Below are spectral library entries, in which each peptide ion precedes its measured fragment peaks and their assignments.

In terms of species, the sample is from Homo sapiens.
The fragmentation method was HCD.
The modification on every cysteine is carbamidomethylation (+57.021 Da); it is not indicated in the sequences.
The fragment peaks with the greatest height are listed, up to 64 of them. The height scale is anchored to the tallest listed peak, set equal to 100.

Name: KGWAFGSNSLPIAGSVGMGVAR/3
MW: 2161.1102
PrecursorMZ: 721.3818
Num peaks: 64
120.082 8 imm. F
129.103 6
159.092 3 imm. W
175.120 11 y1
183.150 57 LP-28 internal
189.070 3 GM internal
211.145 27 LP internal
246.157 7 y2
272.127 2
282.182 19 PIA internal
297.159 3
302.155 4
328.153 5
339.204 5 PIAG internal
345.226 3 y3
402.247 14 y4
408.226 6
426.237 3 PIAGS internal
443.242 7 b4
445.715 4
459.218 15 b9-18^2
468.225 14 b9^2
474.245 7
501.764 3
502.261 7
510.770 3
516.260 3 y5-17
533.288 13 y5
548.801 6 y12-18^2
557.808 34 y12^2
559.298 7
564.292 4 b11-18^2
564.789 4 b11-18^2 isotope
573.290 18 b11^2
590.311 82 b5
606.290 3
651.355 4
689.380 19 y7
734.362 6 b7
768.432 3
771.416 3
772.409 3
776.410 24 y8
815.423 4 b17^2
833.432 100 y9
848.408 9 b8
886.460 5 y10-18
902.434 3
904.470 86 y10
917.429 25 b9-18
935.442 39 b9
940.528 5
1003.512 3
1013.506 5
1017.555 18 y11
1020.534 8 a10
1030.510 13 b10-18
1031.513 13 b10-18 isotope
1048.526 81 b10
1096.615 6
1097.597 4
1114.608 79 y12
1258.670 5 b12
1455.743 3 b15-18
How sure: 0.99

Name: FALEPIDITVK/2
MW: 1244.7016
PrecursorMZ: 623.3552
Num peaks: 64
120.081 100 imm. F
127.087 4
129.102 12 y1-18
130.086 8 y1-17
136.075 16
147.113 16 y1
157.133 8 AL-28 internal
162.091 6
173.055 11
173.128 6 TV-28 internal
175.119 12
183.149 7 PI-28 internal
185.128 8 AL internal
191.117 28 a2
197.128 5 IT-18 internal
199.180 7
200.103 6
201.123 12 TV internal
207.112 17
211.143 6 PI internal
213.086 4
215.139 17 IT internal
219.112 51 b2
229.118 8 ID internal
233.128 10
233.164 4
235.106 10
243.133 21 LE internal
261.123 7
263.102 4
286.140 5
287.175 6
310.175 8
326.170 22 PID internal
332.124 8
332.196 14 b3
347.228 10 y3
350.134 11
359.195 7
369.223 4
393.242 16 y7^2
407.228 45
416.224 11
437.204 5
439.254 8 PIDI internal
460.312 9 y4
463.223 5
522.243 7
522.281 7
529.307 9
540.303 8 PIDIT internal
575.341 10 y5
621.361 6
635.335 9
658.351 9
748.416 11
785.475 70 y7
821.418 10
895.487 8
896.501 11 y8-18
914.518 14 y8
1010.517 10
1027.605 13 y9
1097.546 9
How sure: 0.99